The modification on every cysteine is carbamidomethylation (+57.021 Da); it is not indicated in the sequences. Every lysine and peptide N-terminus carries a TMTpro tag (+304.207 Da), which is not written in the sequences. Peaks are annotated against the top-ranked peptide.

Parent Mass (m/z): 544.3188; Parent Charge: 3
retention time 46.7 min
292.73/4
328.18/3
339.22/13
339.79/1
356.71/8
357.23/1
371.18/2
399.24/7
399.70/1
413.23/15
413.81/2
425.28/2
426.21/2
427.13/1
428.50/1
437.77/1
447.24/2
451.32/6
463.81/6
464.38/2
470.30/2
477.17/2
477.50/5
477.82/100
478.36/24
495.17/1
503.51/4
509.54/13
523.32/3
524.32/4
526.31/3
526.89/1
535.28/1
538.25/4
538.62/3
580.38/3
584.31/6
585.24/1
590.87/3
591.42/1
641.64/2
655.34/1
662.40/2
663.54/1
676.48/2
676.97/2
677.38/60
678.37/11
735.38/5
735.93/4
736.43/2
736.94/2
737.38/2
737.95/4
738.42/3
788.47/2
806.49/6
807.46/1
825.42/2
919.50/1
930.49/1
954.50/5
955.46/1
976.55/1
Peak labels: [(477.82, "b7(2+)"), (677.38, "y3"), (413.23, "b6(2+)"), (339.22, "y3(2+)"), (678.37, "y3 M+1"), (356.71, "b5(2+)"), (584.31, "b3"), (806.49, "y4"), (451.32, "y1"), (954.50, "b7"), (524.32, "y7(2+)"), (292.73, "b3(2+)"), (526.31, "b8(2+)"), (328.18, "b4(2+)"), (590.87, "b9(2+)"), (580.38, "y2"), (825.42, "b6"), (788.47, "y4-H2O"), (955.46, "b7 M+1"), (585.24, "b3 M+1")]
Top hit: AAHAGLEPEK (very strong)
PTMs: only the fixed ones | Formula: C60[13C]14H121N15[15N]4O21 | Explained intensity: 66% | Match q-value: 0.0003 | Species: Streptomyces formicae | Measured neutral mass: 1629.935 Da

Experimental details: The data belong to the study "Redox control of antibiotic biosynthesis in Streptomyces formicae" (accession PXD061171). The sample material stems from Streptomyces formicae. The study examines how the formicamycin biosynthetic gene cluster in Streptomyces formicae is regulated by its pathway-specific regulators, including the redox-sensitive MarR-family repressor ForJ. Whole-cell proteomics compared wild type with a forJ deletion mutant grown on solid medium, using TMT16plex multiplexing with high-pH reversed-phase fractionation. Experimental condition: material: whole-cell biomass; medium: SFM agar; time: 5 days growth. The protein sample was treated with trypsin for digestion. Fragment spectra were generated by CID and measured on Orbitrap Eclipse. The fragment scans are low resolution (about ±0.5 m/z).